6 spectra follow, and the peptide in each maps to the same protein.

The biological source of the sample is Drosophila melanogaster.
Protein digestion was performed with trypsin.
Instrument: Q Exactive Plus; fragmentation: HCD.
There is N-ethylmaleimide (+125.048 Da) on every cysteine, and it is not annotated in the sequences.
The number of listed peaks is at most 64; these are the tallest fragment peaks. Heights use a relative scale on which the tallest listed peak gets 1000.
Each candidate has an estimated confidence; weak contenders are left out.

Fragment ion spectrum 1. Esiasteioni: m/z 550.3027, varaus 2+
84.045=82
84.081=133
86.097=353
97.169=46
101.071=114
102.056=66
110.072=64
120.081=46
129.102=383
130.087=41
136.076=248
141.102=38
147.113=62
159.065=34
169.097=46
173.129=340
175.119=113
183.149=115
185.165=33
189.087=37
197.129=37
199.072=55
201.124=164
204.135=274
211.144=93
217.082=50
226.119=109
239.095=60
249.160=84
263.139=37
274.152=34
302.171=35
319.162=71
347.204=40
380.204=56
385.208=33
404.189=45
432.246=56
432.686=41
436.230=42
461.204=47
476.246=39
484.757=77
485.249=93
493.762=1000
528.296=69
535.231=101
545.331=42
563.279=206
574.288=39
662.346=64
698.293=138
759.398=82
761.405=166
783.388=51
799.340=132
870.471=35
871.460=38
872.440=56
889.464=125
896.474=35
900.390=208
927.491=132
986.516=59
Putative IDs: {"LPQSEIIDGK": "99%"}
Peak identities: 84.05 = immonium E-H2O | 84.08 = immonium K-NH3 | 86.10 = immonium L/I | 101.07 = immonium Q | 102.06 = immonium E | 129.10 = y1-H2O | 130.09 = y1-NH3 | 147.11 = y1 | 183.15 = a2 | 204.14 = y2 | 211.14 = b2 | 226.12 = PQ internal | 319.16 = y3 | 432.25 = y4 | 436.23 = y8-H2O^2 | 484.76 = y9-H2O^2 | 485.25 = y9-NH3^2 | 493.76 = y9^2 | 545.33 = y5 | 761.41 = y7 | 871.46 = y8-H2O | 872.44 = y8-NH3 | 889.46 = y8 | 896.47 = b8 | 986.52 = y9
Another precursor seems to contribute: ESVYIKPAPVSETAR (3+), giving 175.12 = y1 | 217.08 = b2 | 347.20 = y3 | 476.25 = y4 | 563.28 = y5 | 662.35 = y6 | 759.40 = y7 | 927.49 = y9

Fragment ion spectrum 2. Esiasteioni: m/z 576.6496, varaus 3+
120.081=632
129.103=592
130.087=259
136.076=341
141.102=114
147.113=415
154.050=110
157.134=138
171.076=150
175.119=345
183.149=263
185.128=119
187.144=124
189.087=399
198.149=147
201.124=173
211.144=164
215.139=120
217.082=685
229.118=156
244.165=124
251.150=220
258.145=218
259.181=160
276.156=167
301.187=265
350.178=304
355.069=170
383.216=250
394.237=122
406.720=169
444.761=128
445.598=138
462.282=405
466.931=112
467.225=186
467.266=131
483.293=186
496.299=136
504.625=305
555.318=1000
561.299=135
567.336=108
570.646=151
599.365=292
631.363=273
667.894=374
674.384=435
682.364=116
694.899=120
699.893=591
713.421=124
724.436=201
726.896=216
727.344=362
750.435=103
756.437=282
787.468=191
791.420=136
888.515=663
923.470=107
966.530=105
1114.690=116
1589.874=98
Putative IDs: {"SELHM(+15.99)LLTIIREEK": "99%"}
Peak identities: 129.10 = y1-H2O | 130.09 = y1-NH3 | 147.11 = y1 | 189.09 = a2 | 217.08 = b2 | 258.15 = y2-H2O | 276.16 = y2 | 394.24 = y6^2 | 444.76 = y7^2 | 466.93 = y11^3 | 467.23 = b4 | 467.27 = y11^3 iso1 | 504.63 = y12^3 | 555.32 = parent-CH4SO^3 | 561.30 = y4 | 570.65 = parent-H2O^3 | 599.37 = y10-CH4SO^2 | 631.36 = y10^2 | 667.89 = y11-CH4SO^2 | 674.38 = y5 | 699.89 = y11^2 | 724.44 = y12-CH4SO^2 | 726.90 = b12^2 | 727.34 = b6 | 756.44 = y12^2 | 787.47 = y6 | 791.42 = b13^2 | 888.52 = y7 | 923.47 = b8-H2O | 1114.69 = y9

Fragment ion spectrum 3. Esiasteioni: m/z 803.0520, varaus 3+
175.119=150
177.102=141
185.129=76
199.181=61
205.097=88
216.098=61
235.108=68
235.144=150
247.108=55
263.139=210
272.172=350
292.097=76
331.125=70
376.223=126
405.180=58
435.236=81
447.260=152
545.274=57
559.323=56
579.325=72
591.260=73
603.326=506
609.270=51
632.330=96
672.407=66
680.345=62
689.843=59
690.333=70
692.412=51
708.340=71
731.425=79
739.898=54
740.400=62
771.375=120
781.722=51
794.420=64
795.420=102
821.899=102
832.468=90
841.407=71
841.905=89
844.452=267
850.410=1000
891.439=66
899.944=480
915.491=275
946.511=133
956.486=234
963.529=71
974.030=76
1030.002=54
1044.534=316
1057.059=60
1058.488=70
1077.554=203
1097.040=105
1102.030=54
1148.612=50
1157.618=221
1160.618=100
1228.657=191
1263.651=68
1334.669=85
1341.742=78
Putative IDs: {"GFGSM(+15.99)LVGTYDSVMNTKPAPYR": "99%"}
Peak identities: 175.12 = y1 | 177.10 = a2 | 205.10 = b2 | 216.10 = NT internal | 292.10 = GSM(+15.99) internal | 405.18 = GSM(+15.99)L internal | 435.24 = y3 | 545.27 = b6-CH4SO | 591.26 = b6-H2O | 603.33 = y5 | 609.27 = b6 | 632.33 = y11^2 | 680.35 = a7 | 689.84 = y12^2 | 690.33 = b7-H2O | 708.34 = b7 | 731.43 = y6 | 771.38 = y13^2 | 781.72 = parent-CH4SO^3 | 821.90 = y14^2 | 832.47 = y7 | 841.41 = y15-H2O^2 | 841.91 = y15-NH3^2 | 850.41 = y15^2 | 891.44 = y16-NH3^2 | 899.94 = y16^2 | 946.51 = y8 | 956.49 = y17^2 | 1030.00 = y18^2 | 1077.55 = y9 | 1102.03 = y20^2 | 1263.65 = y11

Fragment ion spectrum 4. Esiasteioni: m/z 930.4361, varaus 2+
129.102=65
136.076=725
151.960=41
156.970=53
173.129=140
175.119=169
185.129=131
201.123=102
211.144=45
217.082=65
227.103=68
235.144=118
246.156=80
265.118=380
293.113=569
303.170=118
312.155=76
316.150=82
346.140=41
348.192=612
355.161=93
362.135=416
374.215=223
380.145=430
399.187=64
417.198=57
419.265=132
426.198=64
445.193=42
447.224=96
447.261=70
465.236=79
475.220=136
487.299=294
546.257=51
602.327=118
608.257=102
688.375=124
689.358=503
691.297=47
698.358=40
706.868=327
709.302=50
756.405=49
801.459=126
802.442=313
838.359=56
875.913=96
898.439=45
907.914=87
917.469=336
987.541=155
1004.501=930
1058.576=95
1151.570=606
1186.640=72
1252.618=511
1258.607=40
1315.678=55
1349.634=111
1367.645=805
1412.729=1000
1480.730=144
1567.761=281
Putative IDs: {"YESIDTFSDISDLGAAR": "99%"}
Peak identities: 136.08 = immonium Y | 173.13 = SI-CO internal | 175.12 = y1 | 201.12 = SI internal | 217.08 = ES internal | 246.16 = y2 | 265.12 = a2 | 293.11 = b2 | 316.15 = SID internal | 362.14 = b3-H2O | 374.22 = y4 | 380.15 = b3 | 417.20 = SIDT internal | 445.19 = ESID internal | 475.22 = b4-H2O | 487.30 = y5 | 602.33 = y6 | 608.26 = b5 | 689.36 = y7 | 691.30 = b6-H2O | 709.30 = b6 | 802.44 = y8 | 838.36 = b7-H2O | 917.47 = y9 | 1004.50 = y10 | 1151.57 = y11 | 1252.62 = y12 | 1349.63 = y13-H2O | 1367.65 = y13 | 1480.73 = y14 | 1567.76 = y15

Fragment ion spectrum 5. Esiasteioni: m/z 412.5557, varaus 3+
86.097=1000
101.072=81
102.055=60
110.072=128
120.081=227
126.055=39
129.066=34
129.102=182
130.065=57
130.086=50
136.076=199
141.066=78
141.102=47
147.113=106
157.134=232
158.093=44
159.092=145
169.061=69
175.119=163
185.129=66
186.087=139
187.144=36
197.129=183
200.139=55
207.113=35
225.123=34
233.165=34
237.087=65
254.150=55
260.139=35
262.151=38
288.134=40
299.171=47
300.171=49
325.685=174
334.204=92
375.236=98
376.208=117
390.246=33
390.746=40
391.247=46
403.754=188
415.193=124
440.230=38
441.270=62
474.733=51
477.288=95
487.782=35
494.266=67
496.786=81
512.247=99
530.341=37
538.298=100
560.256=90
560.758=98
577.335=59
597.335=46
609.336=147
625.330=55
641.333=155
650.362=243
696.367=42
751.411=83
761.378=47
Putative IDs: {"ANIWTPYSKR": "99%"}
Peak identities: 86.10 = immonium L/I | 136.08 = immonium Y | 158.09 = a2 | 159.09 = immonium W | 169.06 = b2-NH3 | 175.12 = y1 | 186.09 = b2 | 299.17 = b3 | 325.69 = y5^2 | 376.21 = y6^2 | 390.25 = y3 | 650.36 = y5 | 751.41 = y6

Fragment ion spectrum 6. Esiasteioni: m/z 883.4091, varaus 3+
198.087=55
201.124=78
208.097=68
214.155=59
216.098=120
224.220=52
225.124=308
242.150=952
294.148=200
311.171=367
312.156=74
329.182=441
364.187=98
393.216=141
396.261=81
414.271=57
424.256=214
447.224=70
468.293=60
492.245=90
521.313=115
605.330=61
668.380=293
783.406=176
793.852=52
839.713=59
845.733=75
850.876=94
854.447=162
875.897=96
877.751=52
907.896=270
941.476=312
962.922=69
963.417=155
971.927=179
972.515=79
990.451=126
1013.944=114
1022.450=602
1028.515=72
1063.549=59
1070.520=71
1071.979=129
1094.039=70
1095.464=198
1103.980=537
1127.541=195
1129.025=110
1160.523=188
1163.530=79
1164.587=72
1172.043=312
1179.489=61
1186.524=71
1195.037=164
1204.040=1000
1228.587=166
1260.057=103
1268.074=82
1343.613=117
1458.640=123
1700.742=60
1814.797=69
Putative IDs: {"IQSLYTQNNQDDTGESADFKVM(+15.99)K": "99%"}
Peak identities: 198.09 = QS-H2O internal | 201.12 = SL internal | 214.16 = a2 | 216.10 = QS internal | 225.12 = b2-NH3 | 242.15 = b2 | 294.15 = y2 | 311.17 = b3-H2O | 312.16 = b3-NH3 | 329.18 = b3 | 364.19 = SLY internal | 393.22 = y3 | 424.26 = b4-H2O | 492.25 = QSLY internal | 521.31 = y4 | 605.33 = b5 | 668.38 = y5 | 783.41 = y6 | 793.85 = y14^2 | 850.88 = y15^2 | 854.45 = y7 | 875.90 = y16-CH4SO^2 | 907.90 = y16^2 | 941.48 = y8 | 962.92 = y17-H2O^2 | 963.42 = y17-NH3^2 | 971.93 = y17^2 | 990.45 = y18-CH4SO^2 | 1013.94 = y18-NH3^2 | 1022.45 = y18^2 | 1070.52 = y9 | 1071.98 = y19-CH4SO^2 | 1095.46 = y19-NH3^2 | 1103.98 = y19^2 | 1127.54 = y10 | 1160.52 = y20^2 | 1164.59 = y11-CH4SO | 1172.04 = y21-CH4SO^2 | 1195.04 = y21-H2O^2 | 1204.04 = y21^2 | 1228.59 = y11 | 1268.07 = y22^2 | 1343.61 = y12 | 1458.64 = y13 | 1700.74 = y15 | 1814.80 = y16

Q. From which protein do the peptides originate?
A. GH16847p (Tbc1d8-9, Q9VP46).

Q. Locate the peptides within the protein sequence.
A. GFGSMLVGTYDSVMNTKPAPYR (37-58), IQSLYTQNNQDDTGESADFKVMK (113-135), LPQSEIIDGK (290-299), ANIWTPYSKR (302-311), SELHMLLTIIREEK (770-783), YESIDTFSDISDLGAAR (1033-1049).

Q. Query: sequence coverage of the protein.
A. 96/1291 residues (7%).